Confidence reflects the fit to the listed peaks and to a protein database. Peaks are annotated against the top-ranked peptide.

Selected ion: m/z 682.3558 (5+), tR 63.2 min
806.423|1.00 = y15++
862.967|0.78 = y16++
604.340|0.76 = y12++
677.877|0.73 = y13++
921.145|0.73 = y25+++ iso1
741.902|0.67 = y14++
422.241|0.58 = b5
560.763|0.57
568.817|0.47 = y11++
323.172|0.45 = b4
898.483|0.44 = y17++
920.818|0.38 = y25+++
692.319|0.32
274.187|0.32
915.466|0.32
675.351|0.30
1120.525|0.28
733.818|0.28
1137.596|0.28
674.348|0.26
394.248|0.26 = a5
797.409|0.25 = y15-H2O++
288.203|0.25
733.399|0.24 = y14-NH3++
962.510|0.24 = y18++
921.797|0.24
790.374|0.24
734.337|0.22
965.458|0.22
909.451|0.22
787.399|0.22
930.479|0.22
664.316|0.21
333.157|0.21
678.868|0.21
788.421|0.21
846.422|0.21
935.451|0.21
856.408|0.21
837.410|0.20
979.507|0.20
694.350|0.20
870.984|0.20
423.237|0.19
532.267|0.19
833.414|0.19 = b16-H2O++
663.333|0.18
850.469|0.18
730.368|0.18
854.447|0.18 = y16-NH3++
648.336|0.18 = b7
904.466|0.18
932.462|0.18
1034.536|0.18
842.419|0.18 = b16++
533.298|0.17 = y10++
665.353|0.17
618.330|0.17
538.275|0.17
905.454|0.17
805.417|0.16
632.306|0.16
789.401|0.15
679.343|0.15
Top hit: (+26)-AGAPVPEPPKEEQQQALEQFAAAAAHSTPVRR (40%)

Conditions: Species in the dataset: Homo sapiens and Mus musculus. Recorded for this sample: strain: hiPSC-derived induced neurons; material: induced neurons; time: 3 weeks; extract: postsynaptic density fraction. Protease: trypsin. How were the spectra acquired? On Q Exactive, using HCD.